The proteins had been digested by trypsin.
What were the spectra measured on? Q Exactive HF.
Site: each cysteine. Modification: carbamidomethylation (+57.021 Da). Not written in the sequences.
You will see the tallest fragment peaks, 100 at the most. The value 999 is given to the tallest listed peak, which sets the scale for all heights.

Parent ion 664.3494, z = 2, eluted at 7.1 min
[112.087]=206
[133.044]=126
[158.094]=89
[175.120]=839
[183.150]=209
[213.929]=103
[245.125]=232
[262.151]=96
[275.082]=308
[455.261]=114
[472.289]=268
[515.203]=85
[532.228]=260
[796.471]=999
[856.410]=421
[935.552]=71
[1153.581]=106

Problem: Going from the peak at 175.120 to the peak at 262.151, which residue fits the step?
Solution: A gap of 87.031 fits serine (S), residue mass 87.032.

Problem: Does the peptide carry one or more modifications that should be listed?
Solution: No, none.

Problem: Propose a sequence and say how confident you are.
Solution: CNTRPVQPISR, probability 0.99

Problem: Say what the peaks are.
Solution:
112.09 imm. R-NH3
133.04 a(1)
158.09 y(1)-NH3
175.12 y(1)
245.13 y(2)-NH3
262.15 y(2)
275.08 b(2)
455.26 y(4)-NH3
472.29 y(4)
515.20 b(4)-NH3
532.23 b(4)
796.47 y(7)
856.41 b(7)
935.55 y(8)-NH3
1153.58 b(10)

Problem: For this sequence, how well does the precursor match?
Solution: m/z calculated: 664.3486. Resulting error: +1.2 ppm.

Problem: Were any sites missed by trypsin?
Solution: None present.